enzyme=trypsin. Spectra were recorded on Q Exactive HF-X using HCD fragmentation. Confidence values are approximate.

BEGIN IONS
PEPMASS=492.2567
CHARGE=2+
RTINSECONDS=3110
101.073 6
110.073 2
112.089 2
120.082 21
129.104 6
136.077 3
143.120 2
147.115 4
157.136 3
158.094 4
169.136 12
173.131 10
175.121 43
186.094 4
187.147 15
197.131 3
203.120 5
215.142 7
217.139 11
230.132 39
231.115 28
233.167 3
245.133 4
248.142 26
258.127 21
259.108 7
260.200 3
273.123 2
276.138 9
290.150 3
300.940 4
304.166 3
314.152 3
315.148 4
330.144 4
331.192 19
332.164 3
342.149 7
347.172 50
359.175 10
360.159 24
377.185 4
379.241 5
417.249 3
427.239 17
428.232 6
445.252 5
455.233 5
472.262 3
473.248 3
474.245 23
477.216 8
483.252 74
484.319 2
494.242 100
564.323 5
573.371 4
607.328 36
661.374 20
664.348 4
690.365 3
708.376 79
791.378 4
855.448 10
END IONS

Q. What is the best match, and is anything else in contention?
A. QFTLFGDR 99%

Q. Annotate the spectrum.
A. 101.073 [a1] | 112.089 [imm R-NH3] | 120.082 [imm F] | 158.094 [y1-NH3] | 175.121 [y1] | 187.147 [int TL-CO] | 197.131 [int TL-H2O] | 215.142 [int TL] | 248.142 [a2] | 258.127 [b2-H2O] | 259.108 [b2-NH3] | 273.123 [y2-NH3] | 276.138 [b2] | 290.150 [y2] | 304.166 [y5²⁺] | 330.144 [y3-NH3] | 347.172 [y3] | 359.175 [b3-H2O] | 360.159 [b3-NH3] | 377.185 [b3] | 472.262 [b4-H2O] | 473.248 [b4-NH3] | 477.216 [y4-NH3] | 483.252 [parent-H2O²⁺] | 494.242 [y4] | 607.328 [y5] | 690.365 [y6-H2O] | 708.376 [y6] | 791.378 [b7-H2O] | 855.448 [y7]

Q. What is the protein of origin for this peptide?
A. RsmF rRNA methyltransferase first C-terminal domain-containing protein (KIJ12_08070, A0A9Q3SWK4, Leuconostoc gasicomitatum), residues 355 to 362; the same sequence is also encoded elsewhere (other genes: 1).

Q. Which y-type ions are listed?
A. y1, y2, y3, y4, y5, y6 and y7.

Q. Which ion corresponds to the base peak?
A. The identity of the m/z 494.242 peak is y4: the last 4 residues (FGDR), charge 1+.

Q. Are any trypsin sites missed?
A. No, none.